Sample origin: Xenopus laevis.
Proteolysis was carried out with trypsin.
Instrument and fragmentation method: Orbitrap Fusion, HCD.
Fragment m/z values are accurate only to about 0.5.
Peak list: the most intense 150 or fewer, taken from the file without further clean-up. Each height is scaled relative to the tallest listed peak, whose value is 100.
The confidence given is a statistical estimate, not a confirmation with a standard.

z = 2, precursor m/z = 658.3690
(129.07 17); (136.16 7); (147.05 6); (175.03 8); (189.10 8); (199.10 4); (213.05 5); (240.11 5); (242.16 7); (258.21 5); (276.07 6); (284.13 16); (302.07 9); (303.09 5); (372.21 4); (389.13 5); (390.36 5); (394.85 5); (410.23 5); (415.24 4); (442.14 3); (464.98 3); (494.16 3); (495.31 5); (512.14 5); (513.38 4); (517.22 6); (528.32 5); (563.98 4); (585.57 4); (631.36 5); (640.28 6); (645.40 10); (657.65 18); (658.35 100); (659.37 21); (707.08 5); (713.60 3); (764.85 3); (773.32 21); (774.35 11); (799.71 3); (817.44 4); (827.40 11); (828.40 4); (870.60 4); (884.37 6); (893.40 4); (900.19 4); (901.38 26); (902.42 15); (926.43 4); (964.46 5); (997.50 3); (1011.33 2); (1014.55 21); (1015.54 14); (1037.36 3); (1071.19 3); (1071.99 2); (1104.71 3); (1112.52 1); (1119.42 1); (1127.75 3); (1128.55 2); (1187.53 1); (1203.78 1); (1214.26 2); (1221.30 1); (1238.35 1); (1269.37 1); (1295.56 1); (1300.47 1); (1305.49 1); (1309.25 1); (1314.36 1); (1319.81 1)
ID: STILQQQQLTR
Posterior probability: 0.99
Calculated monoisotopic mass: 1314.7256 Da
Intensity explained: 36%
Cleavages seen: 9 of 10
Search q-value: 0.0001
Measured neutral mass: 1314.723 Da
Order not shown by the fragments: S1-T2
Assignments:
- 901.38: y7
- 773.32: y6
- 1014.55: y8
- 284.13: b3-H2O
- 902.42: y7 M+1
- 1015.54: y8 M+1
- 774.35: y6 M+1
- 645.40: y5
- 302.07: b3
- 175.03: y1
- 189.10: b2
- 884.37: y7-NH3
- 276.07: y2
- 517.22: y4
- 389.13: y3
- 415.24: b4
- 372.21: y3-NH3
- 997.50: y8-NH3